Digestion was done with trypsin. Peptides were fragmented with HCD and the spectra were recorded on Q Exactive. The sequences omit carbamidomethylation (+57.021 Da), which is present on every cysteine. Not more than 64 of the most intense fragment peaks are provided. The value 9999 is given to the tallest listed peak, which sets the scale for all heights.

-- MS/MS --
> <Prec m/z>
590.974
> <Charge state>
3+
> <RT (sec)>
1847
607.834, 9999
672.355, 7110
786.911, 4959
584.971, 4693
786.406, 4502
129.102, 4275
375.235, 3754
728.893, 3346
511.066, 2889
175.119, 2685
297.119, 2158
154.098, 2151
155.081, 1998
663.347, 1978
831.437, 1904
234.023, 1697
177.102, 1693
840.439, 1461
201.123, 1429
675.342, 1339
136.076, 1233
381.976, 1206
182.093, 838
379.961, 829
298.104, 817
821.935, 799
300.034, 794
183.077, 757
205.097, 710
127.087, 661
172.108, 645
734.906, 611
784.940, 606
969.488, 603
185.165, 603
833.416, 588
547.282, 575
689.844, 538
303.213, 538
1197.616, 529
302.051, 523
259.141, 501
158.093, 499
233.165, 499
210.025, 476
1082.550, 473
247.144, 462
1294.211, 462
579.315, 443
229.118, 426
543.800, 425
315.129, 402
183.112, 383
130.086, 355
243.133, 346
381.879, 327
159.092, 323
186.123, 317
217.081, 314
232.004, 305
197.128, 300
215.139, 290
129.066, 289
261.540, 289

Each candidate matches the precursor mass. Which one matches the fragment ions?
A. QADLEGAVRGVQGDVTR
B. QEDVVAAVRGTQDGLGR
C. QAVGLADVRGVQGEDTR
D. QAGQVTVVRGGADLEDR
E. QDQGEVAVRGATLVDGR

A, namely QADLEGAVRGVQGDVTR. Matching b and y ions: 13 for A, 3 for B, 3 for C, 3 for D and 3 for E.

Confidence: 99%
Identified fragments: 129.066 internal GA, 158.093 y1-NH3, 172.108 a2, 175.119 y1, 182.093 b2-H2O, 183.077 b2-NH3, 183.112 internal VT-H2O, 201.123 internal VT, 215.139 internal LE-CO, 229.118 internal DL, 243.133 internal LE, 259.141 y2-NH3, 297.119 b3-H2O, 298.104 b3-NH3, 315.129 b3, 375.235 y3, 543.800 y10++, 547.282 y5, 579.315 y11++, 584.971 precursor-H2O+++, 607.834 y12++, 663.347 y13-H2O++, 672.355 y13++, 675.342 y6, 689.844 b14-H2O++, 728.893 y14++, 786.406 y15++, 786.911 y15++ M+1, 821.935 y16++, 831.437 y8, 1197.616 y12-NH3